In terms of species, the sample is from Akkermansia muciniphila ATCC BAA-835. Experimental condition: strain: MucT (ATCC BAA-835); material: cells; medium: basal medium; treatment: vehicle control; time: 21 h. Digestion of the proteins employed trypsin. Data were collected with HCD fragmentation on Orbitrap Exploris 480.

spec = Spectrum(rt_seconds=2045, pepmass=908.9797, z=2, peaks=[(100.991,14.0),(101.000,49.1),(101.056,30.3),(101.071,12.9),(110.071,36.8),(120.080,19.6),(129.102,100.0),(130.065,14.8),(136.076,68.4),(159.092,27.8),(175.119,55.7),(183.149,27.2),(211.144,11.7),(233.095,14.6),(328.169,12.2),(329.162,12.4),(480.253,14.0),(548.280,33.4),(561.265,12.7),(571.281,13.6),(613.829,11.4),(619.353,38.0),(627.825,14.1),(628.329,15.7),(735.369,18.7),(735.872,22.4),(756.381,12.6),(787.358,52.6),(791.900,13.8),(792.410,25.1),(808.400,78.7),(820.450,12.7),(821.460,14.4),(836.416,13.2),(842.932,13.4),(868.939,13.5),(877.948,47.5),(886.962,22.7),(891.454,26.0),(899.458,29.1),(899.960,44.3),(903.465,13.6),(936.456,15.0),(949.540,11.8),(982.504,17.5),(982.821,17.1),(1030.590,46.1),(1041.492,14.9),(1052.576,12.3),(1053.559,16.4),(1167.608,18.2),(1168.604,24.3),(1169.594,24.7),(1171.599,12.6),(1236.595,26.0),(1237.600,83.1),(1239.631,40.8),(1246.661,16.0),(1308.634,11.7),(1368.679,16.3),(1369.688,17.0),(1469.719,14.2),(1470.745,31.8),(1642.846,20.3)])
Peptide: GRDIETDTLGILVSGDR
Conf.: very likely
Alternative assignments: none close
Mods: none; Calculated monoisotopic mass: 1815.9327 Da; Precursor mass error: +6.7 ppm; Explained intensity: 18%; Bonds covered: 5 of 16; From protein: Phenylalanine--tRNA ligase beta subunit (pheT, B2UP38); Organism: Akkermansia muciniphila; Residues the ladder does not order: G1-D3, I4-E5, T6-D7, T8-I11, L12-D16
Peak labels: y1 = 175.12, y10 = 1030.59, y12 = 1246.66, b3 = 329.16, b5 = 571.28, b7 = 787.36, b11 = 1171.60, b16 = 1642.85, b10-NH3 = 1041.49, precursor-H2O++ = 899.96